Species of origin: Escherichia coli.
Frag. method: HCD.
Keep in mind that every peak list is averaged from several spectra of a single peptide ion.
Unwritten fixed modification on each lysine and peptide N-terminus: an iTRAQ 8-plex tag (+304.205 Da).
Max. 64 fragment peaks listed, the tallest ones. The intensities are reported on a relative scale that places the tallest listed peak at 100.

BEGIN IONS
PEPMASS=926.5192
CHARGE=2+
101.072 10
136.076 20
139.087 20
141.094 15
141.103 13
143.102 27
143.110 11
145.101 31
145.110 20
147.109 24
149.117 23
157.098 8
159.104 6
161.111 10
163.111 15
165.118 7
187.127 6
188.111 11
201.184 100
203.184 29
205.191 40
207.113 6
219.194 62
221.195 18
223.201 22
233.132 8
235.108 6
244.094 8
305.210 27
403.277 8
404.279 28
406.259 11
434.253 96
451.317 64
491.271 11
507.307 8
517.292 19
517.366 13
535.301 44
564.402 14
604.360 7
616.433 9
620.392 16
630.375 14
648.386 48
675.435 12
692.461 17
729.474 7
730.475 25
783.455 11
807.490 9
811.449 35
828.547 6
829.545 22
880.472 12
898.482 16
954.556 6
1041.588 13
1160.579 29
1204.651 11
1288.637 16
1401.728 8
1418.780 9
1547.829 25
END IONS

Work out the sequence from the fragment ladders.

The 2+ precursor ion, m/z 926.5192, has neutral mass 1851.024 Da.

y series from the C-terminal end, starting value H2O + H+ (19.018):
y1 451.317: +432.299 = K(+304.21)
y2 564.402: +113.085 = L/I
y3 692.461: +128.059 = Q
y4 807.490: +115.029 = D
y5 954.556: +147.066 = F
y6 1041.588: +87.032 = S
y7 1204.651: +163.063 = Y
y9 1418.780: +214.129 = a gap consistent with L/I + T
The whole peptide (MH+) lies 433.25 above the last y ion, matching E with the terminal +304.21

b series read N-terminus first; origin at a proton (1.007):
b1 434.253: +433.246 = E with the terminal +304.21
b2 535.301: +101.048 = T
b3 648.386: +113.085 = L/I
b4 811.449: +163.063 = Y
b5 898.482: +87.033 = S
b7 1160.579: +262.097 = a gap consistent with D + F, or M + M
b8 1288.637: +128.058 = Q
b9 1401.728: +113.091 = L/I
Interval from the last b ion to the full peptide (MH+ less H2O): 432.29 = K(+304.21)

Record: peptide ETLYSFDQLK, matched; mass 1851.024 Da, calculated. Caveat: nothing in these steps tells L from I.

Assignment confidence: 0.99
Marked peaks: {"b1": 434.253, "y1": 451.317, "b3": 648.386, "b2": 535.301, "b4": 811.449, "b7": 1160.579, "intact tag": 305.210, "Y immonium": 136.076, "b2-H2O": 517.292, "y3": 692.461, "b5": 898.482, "a3": 620.392, "b8": 1288.637, "y2": 564.402, "b3-H2O": 630.375, "y6": 1041.588, "b5-H2O": 880.472, "y3-NH3": 675.435, "a1": 406.259, "a4": 783.455, "y7": 1204.651, "Q immonium": 101.072, "y9": 1418.780, "y4": 807.490, "a2": 507.307, "b9": 1401.728, "internal-DQ": 244.094, "internal-SF": 235.108, "internal-SF-CO": 207.113, "y5": 954.556}